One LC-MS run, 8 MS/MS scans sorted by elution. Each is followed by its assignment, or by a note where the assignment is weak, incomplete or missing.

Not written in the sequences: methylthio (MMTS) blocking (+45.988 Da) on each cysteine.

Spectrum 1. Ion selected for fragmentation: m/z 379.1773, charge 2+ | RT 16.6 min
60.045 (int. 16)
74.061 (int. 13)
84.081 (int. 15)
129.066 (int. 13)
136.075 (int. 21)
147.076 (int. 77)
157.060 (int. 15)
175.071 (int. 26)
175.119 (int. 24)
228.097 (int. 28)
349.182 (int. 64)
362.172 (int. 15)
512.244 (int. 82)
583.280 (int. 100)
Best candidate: SSAYSSR - moderate
Assignments:
y1	175.119
y3	349.182
y4	512.244
y5	583.280
b2	175.071
b2-H2O	157.060
b3-H2O	228.097
a1	60.045
a2	147.076
Imm-Y	136.075

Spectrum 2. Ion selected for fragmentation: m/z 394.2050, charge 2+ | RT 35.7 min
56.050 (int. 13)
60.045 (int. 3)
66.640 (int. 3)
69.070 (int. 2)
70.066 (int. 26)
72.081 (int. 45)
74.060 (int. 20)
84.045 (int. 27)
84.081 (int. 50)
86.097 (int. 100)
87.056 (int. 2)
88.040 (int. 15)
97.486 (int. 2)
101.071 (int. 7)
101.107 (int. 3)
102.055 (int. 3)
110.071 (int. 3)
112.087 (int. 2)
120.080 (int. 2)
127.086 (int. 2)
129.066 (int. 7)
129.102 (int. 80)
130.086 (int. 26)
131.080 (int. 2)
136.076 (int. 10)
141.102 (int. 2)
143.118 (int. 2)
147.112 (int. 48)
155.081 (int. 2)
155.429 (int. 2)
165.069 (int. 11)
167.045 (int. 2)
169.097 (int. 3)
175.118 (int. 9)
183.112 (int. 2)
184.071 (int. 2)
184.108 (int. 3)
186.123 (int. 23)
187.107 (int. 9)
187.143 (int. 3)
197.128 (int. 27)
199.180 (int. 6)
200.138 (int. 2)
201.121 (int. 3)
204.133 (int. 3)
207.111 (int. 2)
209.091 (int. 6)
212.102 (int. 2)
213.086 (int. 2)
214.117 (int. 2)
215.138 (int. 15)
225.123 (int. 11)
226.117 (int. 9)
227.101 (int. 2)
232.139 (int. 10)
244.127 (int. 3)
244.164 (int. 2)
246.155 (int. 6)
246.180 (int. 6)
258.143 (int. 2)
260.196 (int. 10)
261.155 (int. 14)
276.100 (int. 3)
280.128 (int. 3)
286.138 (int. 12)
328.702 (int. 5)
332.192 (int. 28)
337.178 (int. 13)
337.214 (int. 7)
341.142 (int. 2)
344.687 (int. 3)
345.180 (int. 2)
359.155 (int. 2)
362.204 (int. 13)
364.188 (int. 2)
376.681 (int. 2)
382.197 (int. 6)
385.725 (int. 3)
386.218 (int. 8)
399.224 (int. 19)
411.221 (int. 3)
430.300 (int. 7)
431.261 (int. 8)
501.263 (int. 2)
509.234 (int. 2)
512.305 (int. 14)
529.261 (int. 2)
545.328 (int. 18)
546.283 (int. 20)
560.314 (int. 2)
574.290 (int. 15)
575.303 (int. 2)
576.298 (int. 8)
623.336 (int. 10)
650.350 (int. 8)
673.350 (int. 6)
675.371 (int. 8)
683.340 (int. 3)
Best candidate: no reliable match

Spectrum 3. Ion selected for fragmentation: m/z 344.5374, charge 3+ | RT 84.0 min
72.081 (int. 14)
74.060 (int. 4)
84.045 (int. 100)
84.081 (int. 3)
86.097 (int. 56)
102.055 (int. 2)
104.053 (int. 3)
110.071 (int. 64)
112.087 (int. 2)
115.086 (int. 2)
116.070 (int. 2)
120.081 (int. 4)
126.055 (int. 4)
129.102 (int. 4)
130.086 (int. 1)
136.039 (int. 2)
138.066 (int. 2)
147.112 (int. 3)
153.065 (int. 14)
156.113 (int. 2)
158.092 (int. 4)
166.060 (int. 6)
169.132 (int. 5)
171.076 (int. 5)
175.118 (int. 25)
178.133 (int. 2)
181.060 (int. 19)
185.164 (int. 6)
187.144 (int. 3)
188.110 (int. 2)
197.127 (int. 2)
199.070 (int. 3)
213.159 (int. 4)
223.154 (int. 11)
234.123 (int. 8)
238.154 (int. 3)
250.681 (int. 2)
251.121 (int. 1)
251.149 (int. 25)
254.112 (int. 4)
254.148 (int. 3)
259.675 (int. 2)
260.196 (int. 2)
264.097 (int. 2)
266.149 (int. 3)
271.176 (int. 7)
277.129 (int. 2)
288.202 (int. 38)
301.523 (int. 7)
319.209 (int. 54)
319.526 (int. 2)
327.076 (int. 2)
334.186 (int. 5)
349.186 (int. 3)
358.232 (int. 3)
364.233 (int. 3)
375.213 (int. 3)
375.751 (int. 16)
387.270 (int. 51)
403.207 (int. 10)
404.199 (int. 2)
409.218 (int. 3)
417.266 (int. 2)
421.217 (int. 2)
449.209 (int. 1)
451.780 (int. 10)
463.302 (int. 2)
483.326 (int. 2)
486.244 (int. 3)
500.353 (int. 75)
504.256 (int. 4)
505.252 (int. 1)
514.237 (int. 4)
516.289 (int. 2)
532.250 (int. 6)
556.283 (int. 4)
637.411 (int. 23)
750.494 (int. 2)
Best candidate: unknown

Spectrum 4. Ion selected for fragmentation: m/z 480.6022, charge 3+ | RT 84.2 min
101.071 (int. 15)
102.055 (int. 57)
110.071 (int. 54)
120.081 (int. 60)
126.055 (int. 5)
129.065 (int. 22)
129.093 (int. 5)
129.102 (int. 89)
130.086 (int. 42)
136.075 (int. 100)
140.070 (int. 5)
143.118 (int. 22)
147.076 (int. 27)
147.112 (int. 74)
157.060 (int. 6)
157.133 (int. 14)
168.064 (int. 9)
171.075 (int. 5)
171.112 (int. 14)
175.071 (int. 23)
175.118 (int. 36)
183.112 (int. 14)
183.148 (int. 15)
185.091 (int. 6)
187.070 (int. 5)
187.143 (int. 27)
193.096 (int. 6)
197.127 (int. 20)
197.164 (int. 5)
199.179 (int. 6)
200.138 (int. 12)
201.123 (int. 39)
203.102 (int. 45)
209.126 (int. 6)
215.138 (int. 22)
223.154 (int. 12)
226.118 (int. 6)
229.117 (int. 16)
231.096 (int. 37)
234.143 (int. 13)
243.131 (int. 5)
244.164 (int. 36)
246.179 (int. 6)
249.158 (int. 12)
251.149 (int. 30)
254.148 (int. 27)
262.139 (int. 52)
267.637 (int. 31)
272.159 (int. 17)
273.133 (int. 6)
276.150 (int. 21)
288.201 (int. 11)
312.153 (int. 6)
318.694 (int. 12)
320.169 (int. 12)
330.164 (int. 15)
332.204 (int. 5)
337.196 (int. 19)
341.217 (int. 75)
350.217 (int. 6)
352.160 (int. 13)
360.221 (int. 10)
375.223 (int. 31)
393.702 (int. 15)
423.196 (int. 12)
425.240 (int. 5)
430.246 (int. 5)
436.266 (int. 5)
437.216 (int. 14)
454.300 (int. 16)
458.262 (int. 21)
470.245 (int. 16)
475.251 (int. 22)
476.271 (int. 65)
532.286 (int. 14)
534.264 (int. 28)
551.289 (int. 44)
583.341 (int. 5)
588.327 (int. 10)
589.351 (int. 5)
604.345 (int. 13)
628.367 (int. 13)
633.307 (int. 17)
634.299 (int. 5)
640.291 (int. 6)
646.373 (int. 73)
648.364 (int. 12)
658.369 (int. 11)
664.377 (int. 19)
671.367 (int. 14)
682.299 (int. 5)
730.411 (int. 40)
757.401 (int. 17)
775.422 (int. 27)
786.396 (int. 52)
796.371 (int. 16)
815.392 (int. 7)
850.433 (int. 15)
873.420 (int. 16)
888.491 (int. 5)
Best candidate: no confident match

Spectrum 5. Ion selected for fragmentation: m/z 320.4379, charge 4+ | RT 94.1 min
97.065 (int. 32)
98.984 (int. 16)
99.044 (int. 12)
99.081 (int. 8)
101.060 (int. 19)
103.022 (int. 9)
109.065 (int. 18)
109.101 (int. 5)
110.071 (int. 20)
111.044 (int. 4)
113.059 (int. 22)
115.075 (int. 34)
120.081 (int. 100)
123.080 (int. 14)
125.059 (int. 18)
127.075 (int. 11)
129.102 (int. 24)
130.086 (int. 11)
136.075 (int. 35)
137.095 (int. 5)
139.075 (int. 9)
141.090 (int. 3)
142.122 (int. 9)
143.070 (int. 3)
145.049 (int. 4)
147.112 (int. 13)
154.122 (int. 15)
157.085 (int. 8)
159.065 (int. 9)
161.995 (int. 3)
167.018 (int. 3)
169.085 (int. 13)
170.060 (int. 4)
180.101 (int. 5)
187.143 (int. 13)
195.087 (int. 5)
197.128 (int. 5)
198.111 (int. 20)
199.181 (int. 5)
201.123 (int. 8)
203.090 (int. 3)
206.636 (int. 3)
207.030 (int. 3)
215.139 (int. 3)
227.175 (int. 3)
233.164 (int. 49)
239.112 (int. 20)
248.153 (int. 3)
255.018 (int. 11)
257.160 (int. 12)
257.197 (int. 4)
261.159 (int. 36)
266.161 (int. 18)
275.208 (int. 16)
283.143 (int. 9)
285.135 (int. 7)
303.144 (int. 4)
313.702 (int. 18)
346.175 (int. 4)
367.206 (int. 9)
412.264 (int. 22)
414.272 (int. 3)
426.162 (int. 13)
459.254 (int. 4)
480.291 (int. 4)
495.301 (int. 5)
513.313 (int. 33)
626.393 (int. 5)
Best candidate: none found

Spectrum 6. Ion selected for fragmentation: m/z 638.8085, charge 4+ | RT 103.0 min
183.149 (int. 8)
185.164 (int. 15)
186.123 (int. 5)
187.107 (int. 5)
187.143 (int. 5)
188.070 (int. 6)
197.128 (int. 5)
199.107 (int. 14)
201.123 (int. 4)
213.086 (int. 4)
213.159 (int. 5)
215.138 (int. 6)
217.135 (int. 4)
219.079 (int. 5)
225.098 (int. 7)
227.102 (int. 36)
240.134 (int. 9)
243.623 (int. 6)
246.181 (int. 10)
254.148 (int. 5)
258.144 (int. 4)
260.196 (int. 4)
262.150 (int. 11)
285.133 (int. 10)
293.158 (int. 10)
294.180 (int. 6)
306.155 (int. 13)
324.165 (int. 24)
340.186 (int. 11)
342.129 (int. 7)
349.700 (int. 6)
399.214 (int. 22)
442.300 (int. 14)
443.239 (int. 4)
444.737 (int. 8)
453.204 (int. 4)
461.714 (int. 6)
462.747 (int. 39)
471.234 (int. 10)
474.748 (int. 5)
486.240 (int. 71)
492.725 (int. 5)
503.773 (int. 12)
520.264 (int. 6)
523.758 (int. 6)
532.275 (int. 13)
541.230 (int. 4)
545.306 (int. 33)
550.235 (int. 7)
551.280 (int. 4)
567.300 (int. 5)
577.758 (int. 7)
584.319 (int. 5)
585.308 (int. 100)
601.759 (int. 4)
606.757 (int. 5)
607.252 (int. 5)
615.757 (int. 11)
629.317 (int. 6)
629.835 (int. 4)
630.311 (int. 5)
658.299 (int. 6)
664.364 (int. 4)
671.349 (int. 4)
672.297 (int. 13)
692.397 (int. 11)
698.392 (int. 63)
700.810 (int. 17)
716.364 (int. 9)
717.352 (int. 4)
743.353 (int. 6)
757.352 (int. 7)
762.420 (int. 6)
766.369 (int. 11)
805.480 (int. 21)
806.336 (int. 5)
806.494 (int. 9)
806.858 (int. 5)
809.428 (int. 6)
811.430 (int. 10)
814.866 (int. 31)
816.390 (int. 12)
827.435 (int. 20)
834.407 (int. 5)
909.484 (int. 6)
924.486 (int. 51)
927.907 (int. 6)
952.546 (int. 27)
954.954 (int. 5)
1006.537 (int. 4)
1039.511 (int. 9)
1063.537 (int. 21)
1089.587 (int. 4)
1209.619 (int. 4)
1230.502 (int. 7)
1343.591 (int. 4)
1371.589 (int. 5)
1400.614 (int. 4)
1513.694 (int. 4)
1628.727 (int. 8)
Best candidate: not identified

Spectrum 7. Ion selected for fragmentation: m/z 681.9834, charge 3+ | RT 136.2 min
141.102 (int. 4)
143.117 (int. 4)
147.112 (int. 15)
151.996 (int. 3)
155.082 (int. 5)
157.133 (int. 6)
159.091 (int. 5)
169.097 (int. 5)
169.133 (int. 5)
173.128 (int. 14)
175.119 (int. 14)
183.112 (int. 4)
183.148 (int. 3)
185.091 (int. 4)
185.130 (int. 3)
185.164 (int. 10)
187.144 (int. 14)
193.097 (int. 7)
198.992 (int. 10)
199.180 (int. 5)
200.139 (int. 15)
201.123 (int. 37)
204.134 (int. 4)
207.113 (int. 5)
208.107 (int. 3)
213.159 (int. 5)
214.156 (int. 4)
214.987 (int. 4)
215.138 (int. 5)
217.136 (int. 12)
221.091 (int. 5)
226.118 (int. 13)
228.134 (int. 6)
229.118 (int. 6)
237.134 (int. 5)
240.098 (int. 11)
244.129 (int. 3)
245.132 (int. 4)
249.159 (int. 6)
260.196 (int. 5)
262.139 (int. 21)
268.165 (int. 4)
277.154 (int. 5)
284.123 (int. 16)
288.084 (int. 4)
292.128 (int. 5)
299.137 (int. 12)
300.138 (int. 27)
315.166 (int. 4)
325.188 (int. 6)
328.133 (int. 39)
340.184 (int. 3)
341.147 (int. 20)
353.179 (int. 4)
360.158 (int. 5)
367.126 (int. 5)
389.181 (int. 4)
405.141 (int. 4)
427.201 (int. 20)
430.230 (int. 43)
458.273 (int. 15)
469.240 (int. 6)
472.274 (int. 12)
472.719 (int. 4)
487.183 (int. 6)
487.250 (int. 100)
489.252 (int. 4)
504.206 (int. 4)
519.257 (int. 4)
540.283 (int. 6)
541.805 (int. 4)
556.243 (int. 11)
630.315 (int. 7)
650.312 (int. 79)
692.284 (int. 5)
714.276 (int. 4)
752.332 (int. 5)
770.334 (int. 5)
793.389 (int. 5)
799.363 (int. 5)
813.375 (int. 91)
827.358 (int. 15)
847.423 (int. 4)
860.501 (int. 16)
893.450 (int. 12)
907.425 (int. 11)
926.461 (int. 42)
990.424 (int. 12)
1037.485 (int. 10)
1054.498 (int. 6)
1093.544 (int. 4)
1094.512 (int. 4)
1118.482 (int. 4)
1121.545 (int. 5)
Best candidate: DIEDMALYSVNYGDSPVR - moderate
Assignments:
y1	175.119
y4	458.273
y6	630.315
y7	793.389
y8	907.425
b2	229.118
b7-H2O	770.334
a2	201.123

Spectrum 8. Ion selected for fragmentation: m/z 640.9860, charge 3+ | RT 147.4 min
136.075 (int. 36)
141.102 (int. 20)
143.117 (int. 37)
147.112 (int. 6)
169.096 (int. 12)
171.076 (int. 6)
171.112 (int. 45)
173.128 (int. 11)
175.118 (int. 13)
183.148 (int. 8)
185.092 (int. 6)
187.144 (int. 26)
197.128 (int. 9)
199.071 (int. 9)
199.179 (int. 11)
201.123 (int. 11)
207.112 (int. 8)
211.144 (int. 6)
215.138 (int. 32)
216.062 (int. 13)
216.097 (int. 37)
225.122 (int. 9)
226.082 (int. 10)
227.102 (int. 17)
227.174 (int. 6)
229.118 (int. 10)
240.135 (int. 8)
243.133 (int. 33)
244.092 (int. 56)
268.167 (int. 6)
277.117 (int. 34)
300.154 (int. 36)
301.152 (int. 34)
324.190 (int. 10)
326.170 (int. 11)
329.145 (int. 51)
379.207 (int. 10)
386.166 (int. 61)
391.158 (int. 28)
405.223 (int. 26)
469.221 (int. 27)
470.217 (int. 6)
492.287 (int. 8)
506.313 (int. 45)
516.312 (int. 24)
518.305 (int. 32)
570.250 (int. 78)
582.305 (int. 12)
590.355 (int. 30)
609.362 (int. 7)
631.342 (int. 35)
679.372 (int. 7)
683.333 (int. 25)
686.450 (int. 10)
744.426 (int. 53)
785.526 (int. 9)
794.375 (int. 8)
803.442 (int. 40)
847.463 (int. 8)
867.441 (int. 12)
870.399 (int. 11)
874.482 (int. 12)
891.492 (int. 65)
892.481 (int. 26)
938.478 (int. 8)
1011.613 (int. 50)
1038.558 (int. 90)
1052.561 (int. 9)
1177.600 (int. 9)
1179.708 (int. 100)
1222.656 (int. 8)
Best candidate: LQHIQTCLAGDLLFM[Oxidation]R - strong
Assignments:
y1	175.118
y3	469.221
y4	582.305
y7	867.441
y8	938.478
b3	379.207
b4	492.287
b7	870.399
y3-CH4SO	405.223
y4-CH4SO	518.305
y7-CH4SO	803.442
b2-NH3	225.122

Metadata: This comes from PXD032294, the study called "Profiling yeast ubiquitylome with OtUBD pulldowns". This sample is of Saccharomyces cerevisiae origin. Sample details: material: whole cell lysate, affinity pulldown eluate; medium: YPD; time: mid-exponential phase. Proteolysis was carried out with trypsin. What were the spectra measured on? Q Exactive.